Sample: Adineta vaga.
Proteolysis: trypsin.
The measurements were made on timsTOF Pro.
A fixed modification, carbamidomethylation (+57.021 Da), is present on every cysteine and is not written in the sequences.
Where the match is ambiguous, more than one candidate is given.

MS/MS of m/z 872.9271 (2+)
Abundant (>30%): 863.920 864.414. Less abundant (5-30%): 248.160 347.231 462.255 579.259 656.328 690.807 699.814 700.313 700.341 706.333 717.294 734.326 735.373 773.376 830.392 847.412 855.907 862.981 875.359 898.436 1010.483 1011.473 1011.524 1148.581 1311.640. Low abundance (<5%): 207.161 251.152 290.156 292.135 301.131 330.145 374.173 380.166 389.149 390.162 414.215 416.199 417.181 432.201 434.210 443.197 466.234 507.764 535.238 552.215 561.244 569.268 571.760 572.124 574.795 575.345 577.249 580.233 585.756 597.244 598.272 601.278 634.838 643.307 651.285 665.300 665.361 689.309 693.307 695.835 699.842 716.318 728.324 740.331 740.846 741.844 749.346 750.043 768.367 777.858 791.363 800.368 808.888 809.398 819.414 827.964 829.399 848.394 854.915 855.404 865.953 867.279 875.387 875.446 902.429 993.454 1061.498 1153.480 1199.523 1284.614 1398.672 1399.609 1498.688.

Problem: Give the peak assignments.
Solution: 248.160 is y2, 347.231 is y3, 462.255 is y4, 575.345 is y5, 735.373 is y6, 898.436 is y7, 1011.524 is y8, 1148.581 is y9, 574.795 is y9^2+, 1311.640 is y10, 656.328 is y10^2+, 1398.672 is y11, 699.842 is y11^2+, 773.376 is y12^2+, 808.888 is y13^2+, 434.210 is b4, 734.326 is b6, 847.412 is b7, 1010.483 is b8, 585.756 is b9^2+, 699.814 is b11^2+, 749.346 is b12^2+, 800.368 is y13-NH3^2+, 330.145 is b3-NH3, 416.199 is b4-H2O, 417.181 is b4-NH3, 579.259 is b5-H2O, 580.233 is b5-NH3, 716.318 is b6-H2O, 717.294 is b6-NH3, 829.399 is b7-H2O, 830.392 is b7-NH3, 993.454 is b8-NH3, 1153.480 is b9-NH3, 577.249 is b9-NH3^2+, 690.807 is b11-H2O^2+, 740.331 is b12-H2O^2+, 740.846 is b12-NH3^2+, 791.363 is b13-NH3^2+, 706.333 is a6, 819.414 is a7, 863.920 is prec-H2O^2+, 864.414 is prec-NH3^2+, 251.152 is internal HI, 301.131 is internal YH, 389.149 is internal CID, 414.215 is internal YHI, 552.215 is internal YCID, 700.313 is b11^2+ 13C, 700.341 is y11^2+ 13C

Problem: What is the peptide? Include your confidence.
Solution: QAFSYHIYCIDVTK (0.99)

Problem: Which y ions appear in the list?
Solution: y2, y3, y4, y5, y6, y7, y8, y9, y10, y11, y12 and y13.

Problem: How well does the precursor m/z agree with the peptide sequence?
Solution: The theoretical value, m/z 872.9218, yields a relative error of +6.1 ppm.